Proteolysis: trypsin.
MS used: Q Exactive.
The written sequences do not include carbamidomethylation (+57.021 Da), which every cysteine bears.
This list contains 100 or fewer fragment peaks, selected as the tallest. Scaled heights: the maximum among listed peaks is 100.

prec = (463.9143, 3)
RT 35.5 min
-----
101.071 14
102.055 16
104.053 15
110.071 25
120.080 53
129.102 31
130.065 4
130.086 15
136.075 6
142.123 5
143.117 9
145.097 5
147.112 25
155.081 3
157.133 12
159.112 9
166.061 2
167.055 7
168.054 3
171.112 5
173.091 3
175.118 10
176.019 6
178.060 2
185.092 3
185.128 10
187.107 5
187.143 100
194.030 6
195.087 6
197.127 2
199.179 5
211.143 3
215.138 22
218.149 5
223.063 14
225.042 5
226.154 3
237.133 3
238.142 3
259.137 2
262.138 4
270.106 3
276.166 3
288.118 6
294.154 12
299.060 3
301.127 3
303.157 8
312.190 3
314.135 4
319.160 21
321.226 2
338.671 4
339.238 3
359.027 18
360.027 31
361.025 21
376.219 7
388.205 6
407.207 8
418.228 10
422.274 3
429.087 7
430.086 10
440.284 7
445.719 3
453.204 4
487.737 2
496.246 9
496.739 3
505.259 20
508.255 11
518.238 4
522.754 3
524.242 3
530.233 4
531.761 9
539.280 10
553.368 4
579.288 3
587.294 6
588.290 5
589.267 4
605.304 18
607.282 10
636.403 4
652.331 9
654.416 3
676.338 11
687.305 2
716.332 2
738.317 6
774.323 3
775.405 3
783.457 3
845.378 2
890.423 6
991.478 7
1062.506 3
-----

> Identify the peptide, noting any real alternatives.
TLIATDVHYSAAK [0.99]

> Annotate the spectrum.
y1 +K (147.11), y2 +A (218.15), y3^2 +A (145.10), y4 +S (376.22), y5 +Y (539.28), y6 +H (676.34), y6^2 (338.67), y7 +V (775.41), y7^2 (388.21), y8^2 +D (445.72), y9 +T (991.48), y9^2 (496.25), y10^2 +A (531.76), b2 +TL (215.14), y1-H2O (129.10), y1-NH3 (130.09), y10-H2O^2 (522.75), b2-H2O (197.13), a2 (187.14), int. ATD-H2O (270.11), int. ATD (288.12), int. TDVH (453.20), H immonium (110.07), Y immonium (136.08)
Likely co-fragmented peptide: KPLTITEPTMTR, charge 3, m/z 463.26; its peaks: y1 (175.12), b2 (226.15), y2 (276.17), b3 (339.24), y3 (407.21), b4 (440.28), y4 (508.26), b5 (553.37), y5 (605.30), b6 (654.42), b7 (783.46)